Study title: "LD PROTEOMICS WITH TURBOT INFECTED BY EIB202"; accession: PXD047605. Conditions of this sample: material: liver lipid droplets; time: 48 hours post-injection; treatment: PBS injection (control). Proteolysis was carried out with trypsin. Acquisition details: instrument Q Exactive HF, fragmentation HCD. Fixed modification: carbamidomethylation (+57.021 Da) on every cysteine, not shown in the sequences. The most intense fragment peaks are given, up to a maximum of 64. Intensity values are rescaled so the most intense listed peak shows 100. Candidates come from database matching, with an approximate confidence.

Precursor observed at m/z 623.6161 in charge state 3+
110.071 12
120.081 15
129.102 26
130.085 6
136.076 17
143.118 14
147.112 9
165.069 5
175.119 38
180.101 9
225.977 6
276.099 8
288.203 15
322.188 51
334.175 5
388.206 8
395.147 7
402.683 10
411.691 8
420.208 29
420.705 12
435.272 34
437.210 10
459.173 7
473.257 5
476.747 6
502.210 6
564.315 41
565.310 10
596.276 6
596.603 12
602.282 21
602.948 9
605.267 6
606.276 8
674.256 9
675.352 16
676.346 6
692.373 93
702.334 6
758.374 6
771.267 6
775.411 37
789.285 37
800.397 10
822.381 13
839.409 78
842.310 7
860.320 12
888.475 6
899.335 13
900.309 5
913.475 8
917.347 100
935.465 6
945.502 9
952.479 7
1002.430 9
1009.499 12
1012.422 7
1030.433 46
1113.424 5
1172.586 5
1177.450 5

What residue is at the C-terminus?
Arginine [R].

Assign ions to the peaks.
y1 = 175.119, y2 = 288.203, y3 = 435.272, y4 = 564.315, y5 = 692.373, y6 = 839.409, y6++ = 420.208, y7 = 952.479, y7++ = 476.747, y8 = 1009.499, b4 = 502.210, b6 = 674.256, b7 = 789.285, b7++ = 395.147, b8 = 860.320, b9 = 917.347, b9++ = 459.173, b10 = 1030.433, b11 = 1177.450, y5-NH3 = 675.352, y6-CH4SO = 775.411, y6-NH3 = 822.381, y6-CH4SO++ = 388.206, y6-NH3++ = 411.691, y7-NH3 = 935.465, b7-H2O = 771.267, b8-H2O = 842.310, b9-H2O = 899.335, b9-NH3 = 900.309, b10-H2O = 1012.422, a10 = 1002.430, precursor-CH4SO+++ = 602.282, int(M(+15.99)Q) = 276.099, imm. F = 120.081

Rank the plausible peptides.
KEEDGDDAGLM(+15.99)QEFIR - near certain

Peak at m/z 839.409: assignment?
The peak at m/z 839.409 comes from y6, that is, the last 6 residues (MQEFIR), charge 1+.

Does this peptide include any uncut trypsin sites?
1 in total, after K1.

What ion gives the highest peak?
That's b9 at m/z 917.347, in other words the first 9 residues (KEEDGDDAG), charge 1+.